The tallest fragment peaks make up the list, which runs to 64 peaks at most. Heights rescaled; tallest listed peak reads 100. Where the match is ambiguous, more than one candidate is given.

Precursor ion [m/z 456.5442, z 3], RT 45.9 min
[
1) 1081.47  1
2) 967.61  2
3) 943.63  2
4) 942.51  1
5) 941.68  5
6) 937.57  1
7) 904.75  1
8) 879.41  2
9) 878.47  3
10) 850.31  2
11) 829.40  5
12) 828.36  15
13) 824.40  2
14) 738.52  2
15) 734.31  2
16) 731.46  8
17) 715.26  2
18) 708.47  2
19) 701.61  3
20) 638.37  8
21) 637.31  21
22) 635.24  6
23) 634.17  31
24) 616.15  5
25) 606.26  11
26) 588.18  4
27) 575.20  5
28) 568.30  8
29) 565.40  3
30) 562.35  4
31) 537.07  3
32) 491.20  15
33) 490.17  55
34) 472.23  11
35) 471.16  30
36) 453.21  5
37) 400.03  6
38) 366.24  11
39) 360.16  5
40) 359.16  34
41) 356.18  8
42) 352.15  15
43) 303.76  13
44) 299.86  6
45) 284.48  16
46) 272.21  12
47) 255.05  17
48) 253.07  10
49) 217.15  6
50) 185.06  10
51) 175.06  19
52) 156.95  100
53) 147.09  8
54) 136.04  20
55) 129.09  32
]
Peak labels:
- 156.95: y1-18
- 490.17: y4
- 359.16: y3
- 634.17: b5
- 471.16: b4
- 637.31: y5
- 136.04: immonium Y
- 175.06: y1
- 255.05: y2-17
- 491.20: y4 isotope
- 272.21: y2
- 366.24: b6^2+
- 606.26: a5
- 638.37: y5 isotope
- 356.18: b3
- 635.24: b5 isotope
- 453.21: b4-18
- 360.16: y3 isotope
- 575.20: y9^2+
- 616.15: b5-18
- 588.18: b10-18^2+
- 878.47: b7
- 734.31: y6
Peptide call: AFHDYPFMSPR
Probability correct: 0.99
Mods: none; Calculated mass: 1366.6128 Da; Precursor error: -1.5 ppm; Cleavages seen: 9 of 10; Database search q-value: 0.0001; Measured neutral mass: 1366.611 Da

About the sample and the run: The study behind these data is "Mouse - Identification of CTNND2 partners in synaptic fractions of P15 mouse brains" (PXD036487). Organism of origin: Mus musculus. Recorded for this sample: strain: Swiss; material: brain synaptic membrane fraction; time: postnatal day 15. enzyme=trypsin. Spectra were recorded on Orbitrap Fusion using HCD fragmentation. Fragment tolerance: 0.5 m/z.